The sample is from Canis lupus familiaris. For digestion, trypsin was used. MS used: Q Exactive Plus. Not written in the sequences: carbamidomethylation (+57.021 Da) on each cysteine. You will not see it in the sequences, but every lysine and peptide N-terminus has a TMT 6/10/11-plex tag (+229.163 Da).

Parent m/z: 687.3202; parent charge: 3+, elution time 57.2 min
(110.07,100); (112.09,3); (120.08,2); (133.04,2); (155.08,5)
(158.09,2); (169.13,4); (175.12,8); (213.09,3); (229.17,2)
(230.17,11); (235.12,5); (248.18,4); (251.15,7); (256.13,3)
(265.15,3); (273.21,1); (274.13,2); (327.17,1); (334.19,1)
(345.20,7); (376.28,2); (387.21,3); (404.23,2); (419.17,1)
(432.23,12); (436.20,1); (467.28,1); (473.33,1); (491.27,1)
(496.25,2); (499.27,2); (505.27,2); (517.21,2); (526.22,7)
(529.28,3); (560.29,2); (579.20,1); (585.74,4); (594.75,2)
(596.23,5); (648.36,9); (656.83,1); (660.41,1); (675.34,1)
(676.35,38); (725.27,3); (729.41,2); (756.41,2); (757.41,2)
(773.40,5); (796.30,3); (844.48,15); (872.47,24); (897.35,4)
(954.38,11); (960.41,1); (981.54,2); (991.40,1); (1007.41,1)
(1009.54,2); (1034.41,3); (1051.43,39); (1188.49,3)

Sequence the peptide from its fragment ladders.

Precursor: m/z 687.3202; charge: 3+; neutral mass: 2058.939 Da.

y ions read from the C-terminal end; the starting point is water plus a proton (19.018):
y1 175.12: +156.10 = R
y3 436.20: +261.08 = a gap that fits C(+57.02) + T, or M(+15.99) + N (order open)
y4 596.23: +160.03 = C(+57.02)
y5 725.27: +129.04 = E
y6 796.30: +71.03 = A
y7 897.35: +101.05 = T
y8 954.38: +57.03 = G
y9 1051.43: +97.05 = P
y10 1188.49: +137.06 = H
Taking the last y ion from MH+ leaves 871.46 = an unassigned stretch

b-ion ladder, read starting at the N-terminus, from a single proton (1.007):
b1 345.20: +344.19 = D with the terminal +229.16
b2 432.23: +87.03 = S
b3 529.28: +97.05 = P
b4 676.35: +147.07 = F
b5 773.40: +97.05 = P
b6 872.47: +99.07 = V

That gives DSPFPVHPGTAEC(261.08 Da)R; these steps do not settle the rest.

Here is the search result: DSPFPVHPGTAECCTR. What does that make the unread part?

C[Carbamidomethyl]T accounts for the 261.08 gap (calc. 261.078).
Calculated mass 2058.945 Da; observed 2058.939 Da.

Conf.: near certain
Fragment annotation: y1 175.12; y3 436.20; y4 596.23; y5 725.27; y6 796.30; y7 897.35; y8 954.38; y9 1051.43; y9++ 526.22; y10 1188.49; y10++ 594.75; b1 345.20; b2 432.23; b3 529.28; b4 676.35; b5 773.40; b6 872.47; b7++ 505.27; y1-NH3 158.09; y3-NH3 419.17; y4-NH3 579.20; y9-H2O++ 517.21; y10-H2O++ 585.74; a2 404.23; a4 648.36; a6 844.48; int PG 155.08; int HP 235.12; int PGT 256.13; int PGTA 327.17; int PVH 334.19; imm(H) 110.07; imm(R-NH3) 112.09; imm(F) 120.08; imm(C(cam)) 133.04; intact tag 230.17